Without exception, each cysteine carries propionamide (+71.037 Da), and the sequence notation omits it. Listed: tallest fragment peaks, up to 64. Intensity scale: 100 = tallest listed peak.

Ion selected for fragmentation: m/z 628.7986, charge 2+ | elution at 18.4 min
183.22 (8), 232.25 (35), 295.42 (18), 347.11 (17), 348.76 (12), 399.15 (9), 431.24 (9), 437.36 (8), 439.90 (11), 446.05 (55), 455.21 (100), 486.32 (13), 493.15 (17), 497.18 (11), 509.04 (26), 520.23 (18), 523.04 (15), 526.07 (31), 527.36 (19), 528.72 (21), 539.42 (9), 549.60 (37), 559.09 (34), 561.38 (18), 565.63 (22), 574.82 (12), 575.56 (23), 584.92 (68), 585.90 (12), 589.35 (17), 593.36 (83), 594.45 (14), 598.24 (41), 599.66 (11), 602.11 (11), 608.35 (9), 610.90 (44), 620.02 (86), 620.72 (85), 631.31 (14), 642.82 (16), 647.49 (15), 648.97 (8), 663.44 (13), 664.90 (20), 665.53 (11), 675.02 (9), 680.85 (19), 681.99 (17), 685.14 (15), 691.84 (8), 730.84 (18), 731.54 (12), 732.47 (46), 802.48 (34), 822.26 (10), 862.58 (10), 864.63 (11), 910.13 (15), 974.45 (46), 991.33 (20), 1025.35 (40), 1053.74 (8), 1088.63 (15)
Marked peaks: y2 = 232.25 | y3 = 347.11 | y4 = 446.05 | b5 = 455.21 | b6 = 526.07 | y12++ = 593.36 | precursor-H2O++ = 620.02 | precursor-NH3++ = 620.72 | y7 = 731.54 | y8 = 802.48 | y10 = 974.45 | b11 = 1025.35 | y11 = 1088.63
Assignment: APNGDAGVEVDGR
Chance of being right: 0.99
Formula: C50H81N17O21
Theoretical neutral mass: 1255.5793 Da
Mass error: +2.7 ppm
Bond coverage: 8 of 12
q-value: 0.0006
From protein: Chaperone protein DnaK (dnaK, A0ABQ0E4B6)
Protein positions: 95-107
Organism: Desulfovibrio falkowii
Precursor neutral mass: 1255.583 Da

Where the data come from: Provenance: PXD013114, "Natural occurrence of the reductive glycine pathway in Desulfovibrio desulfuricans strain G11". Sample origin: Desulfovibrio falkowii. Recorded for this sample: strain: G11 (DSM 7057); material: cells; medium: heterotrophic (acetate/H2/CO2/sulphate); time: late exponential phase. The peptides result from digestion with trypsin. Which instrument and fragmentation? LTQ Orbitrap and CID. MS2 resolution: low (0.5 m/z tolerance).